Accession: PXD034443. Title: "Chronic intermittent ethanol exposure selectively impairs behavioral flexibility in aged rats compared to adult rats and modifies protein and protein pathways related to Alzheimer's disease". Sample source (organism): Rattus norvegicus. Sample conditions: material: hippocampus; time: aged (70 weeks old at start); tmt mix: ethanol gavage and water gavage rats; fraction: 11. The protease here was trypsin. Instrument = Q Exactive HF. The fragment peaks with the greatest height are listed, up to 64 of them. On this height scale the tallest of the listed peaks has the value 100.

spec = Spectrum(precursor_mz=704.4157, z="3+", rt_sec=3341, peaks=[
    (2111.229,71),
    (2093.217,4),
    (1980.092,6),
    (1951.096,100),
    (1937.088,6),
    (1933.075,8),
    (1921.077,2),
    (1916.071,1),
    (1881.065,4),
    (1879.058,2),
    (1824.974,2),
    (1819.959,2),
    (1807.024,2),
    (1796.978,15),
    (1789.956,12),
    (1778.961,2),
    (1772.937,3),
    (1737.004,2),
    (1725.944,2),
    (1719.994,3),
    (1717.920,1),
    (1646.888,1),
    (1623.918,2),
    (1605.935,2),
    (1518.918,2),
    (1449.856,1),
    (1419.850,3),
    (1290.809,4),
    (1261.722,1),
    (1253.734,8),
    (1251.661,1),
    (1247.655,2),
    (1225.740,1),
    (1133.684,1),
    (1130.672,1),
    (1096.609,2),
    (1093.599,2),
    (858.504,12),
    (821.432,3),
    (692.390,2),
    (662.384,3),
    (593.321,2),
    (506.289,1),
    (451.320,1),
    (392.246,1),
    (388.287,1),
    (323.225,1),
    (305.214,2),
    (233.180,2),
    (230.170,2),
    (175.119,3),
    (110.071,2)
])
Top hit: [+304.2071]-SNSVEK[+304.2071]PVSSLLSR (prob. 99%)
Mods: a TMTpro tag on the N-terminus and a TMTpro tag on K6 | Elemental formula: C79[13C]14H161N21[15N]4O29 | Monoisotopic mass: 2110.2243 Da | Share of listed intensity explained: 40% | Residues whose order the peaks leave open: P7-V8, L12-S13
Annotated peaks: 175.119 = y(1), 662.384 = y(6), 858.504 = y(8), 1290.809 = y(9), 1419.850 = y(10), 1518.918 = y(11), 1605.935 = y(12), 1719.994 = y(13), 392.246 = b(1), 506.289 = b(2), 593.321 = b(3), 692.390 = b(4), 821.432 = b(5), 1253.734 = b(6), 1449.856 = b(8), 1623.918 = b(10), 1737.004 = b(11), 1225.740 = a(6), 2111.229 = parent, 305.214 = whole tag